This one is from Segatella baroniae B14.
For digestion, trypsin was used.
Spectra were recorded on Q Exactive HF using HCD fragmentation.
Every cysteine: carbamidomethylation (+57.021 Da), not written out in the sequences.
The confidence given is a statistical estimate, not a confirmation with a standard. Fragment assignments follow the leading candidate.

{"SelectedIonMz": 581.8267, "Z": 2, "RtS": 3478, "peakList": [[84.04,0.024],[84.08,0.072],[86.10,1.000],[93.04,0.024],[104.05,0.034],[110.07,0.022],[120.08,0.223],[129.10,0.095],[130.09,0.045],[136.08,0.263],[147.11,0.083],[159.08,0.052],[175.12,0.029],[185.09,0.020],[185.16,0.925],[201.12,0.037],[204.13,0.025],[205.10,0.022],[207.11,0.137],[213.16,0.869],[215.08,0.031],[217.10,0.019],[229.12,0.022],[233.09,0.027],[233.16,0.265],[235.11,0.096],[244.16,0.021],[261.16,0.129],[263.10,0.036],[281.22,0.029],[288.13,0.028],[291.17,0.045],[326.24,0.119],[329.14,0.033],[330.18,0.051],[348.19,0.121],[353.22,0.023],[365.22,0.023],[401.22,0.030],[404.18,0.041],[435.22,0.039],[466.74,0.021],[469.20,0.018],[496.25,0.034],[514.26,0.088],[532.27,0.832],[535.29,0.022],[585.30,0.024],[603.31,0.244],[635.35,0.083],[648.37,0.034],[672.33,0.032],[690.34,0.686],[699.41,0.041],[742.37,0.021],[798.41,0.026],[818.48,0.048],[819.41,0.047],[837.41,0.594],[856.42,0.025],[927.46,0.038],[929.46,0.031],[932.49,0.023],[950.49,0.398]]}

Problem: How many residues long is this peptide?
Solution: 12 residues.

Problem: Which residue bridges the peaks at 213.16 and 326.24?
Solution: For a gap of 113.08, the match is leucine or isoleucine (L/I), with residue mass 113.08.

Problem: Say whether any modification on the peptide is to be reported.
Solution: Negative.

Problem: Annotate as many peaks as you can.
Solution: 147.11 [y1 +K]; 204.13 [y2 +G]; 291.17 [y3 +S]; 348.19 [y4 +G]; 435.22 [y5 +S]; 532.27 [y6 +P]; 603.31 [y7 +A]; 690.34 [y8 +S]; 837.41 [y9 +F]; 950.49 [y10 +I]; 213.16 [b2 +LV]; 326.24 [b3 +I]; 129.10 [y1-H2O]; 130.09 [y1-NH3]; 514.26 [y6-H2O]; 585.30 [y7-H2O]; 672.33 [y8-H2O]; 819.41 [y9-H2O]; 932.49 [y10-H2O]; 466.74 [y10-H2O++]; 185.16 [a2]; 159.08 [int(SA)]; 185.09 [int(PS)]; 207.11 [int(FS-CO)]; 217.10 [int(FS-H2O)]; 233.16 [int(IF-CO)]; 235.11 [int(FS)]; 261.16 [int(IF)]; 329.14 [int(PSGS)]; 84.08 [imm. K-NH3]; 86.10 [imm. L/I]; 120.08 [imm. F]

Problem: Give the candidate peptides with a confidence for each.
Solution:
1. LVIFSAPSGSGK [0.99]

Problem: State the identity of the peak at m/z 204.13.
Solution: Peak at m/z 204.13, assigned y2: the last 2 residues (GK), charge 1+.

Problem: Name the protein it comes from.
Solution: Guanylate kinase (gmk, D8DTG5), residues 6 to 17.